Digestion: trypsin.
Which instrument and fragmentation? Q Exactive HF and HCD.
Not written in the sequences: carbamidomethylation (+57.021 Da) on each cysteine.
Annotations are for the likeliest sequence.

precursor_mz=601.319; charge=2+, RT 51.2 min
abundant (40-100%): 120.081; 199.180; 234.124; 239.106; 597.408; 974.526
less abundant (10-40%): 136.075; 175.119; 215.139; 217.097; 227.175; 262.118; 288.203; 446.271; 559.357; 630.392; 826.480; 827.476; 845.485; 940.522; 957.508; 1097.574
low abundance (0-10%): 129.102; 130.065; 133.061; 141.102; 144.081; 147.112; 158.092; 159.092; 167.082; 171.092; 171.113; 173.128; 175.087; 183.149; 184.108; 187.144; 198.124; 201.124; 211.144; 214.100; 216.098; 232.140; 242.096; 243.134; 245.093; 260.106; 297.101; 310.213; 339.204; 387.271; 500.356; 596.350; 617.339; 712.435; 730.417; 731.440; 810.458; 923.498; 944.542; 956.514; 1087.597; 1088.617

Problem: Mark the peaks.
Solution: 175.12 (y1 +R), 288.20 (y2 +L), 387.27 (y3 +V), 500.36 (y4 +L), 597.41 (y5 +P), 712.44 (y6 +D), 826.48 (y7 +N), 940.52 (y8 +N), 1087.60 (y9 +F), 262.12 (b2 +NF), 158.09 (y1-NH3), 923.50 (y8-NH3), 245.09 (b2-NH3), 234.12 (a2), 310.21 (internal PLV), 120.08 (imm. F)

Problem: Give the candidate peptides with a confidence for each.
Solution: NFNNDPLVLR (high)

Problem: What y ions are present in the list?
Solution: y1, y2, y3, y4, y5, y6, y7, y8 and y9.